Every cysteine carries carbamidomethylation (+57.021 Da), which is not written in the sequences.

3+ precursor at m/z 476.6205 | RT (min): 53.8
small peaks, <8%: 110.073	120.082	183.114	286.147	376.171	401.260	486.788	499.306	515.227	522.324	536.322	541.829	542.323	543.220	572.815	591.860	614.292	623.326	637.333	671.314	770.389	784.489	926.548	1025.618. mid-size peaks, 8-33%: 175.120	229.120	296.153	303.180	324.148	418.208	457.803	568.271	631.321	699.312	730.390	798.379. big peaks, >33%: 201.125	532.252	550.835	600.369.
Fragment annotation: 175.120 -> y1+ +R; 401.260 -> y7++; 457.803 -> y8++ +L; 522.324 -> y9++ +E; 550.835 -> y10++ +G; 600.369 -> y11++ +V; 229.120 -> b2+ +DL; 784.489 -> y7-NH3+; 541.829 -> y10-H2O++; 542.323 -> y10-NH3++; 591.860 -> y11-NH3++; 201.125 -> a2+
Top candidate: DLVGELGTALRKR - almost certain
PTMs: none
Elemental formula: C61H110N20O19
Precursor error: +9.8 ppm
Bond coverage: 6 of 12
From protein: Tissue alpha-L-fucosidase (FUCA1, P04066)
Precursor neutral mass: 1426.840 Da
Order taken from the database: D1-L2, G7-K12

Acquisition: In terms of species, the sample is from Homo sapiens. Peptides were produced with trypsin as the protease. Tandem mass spectra were obtained by HCD.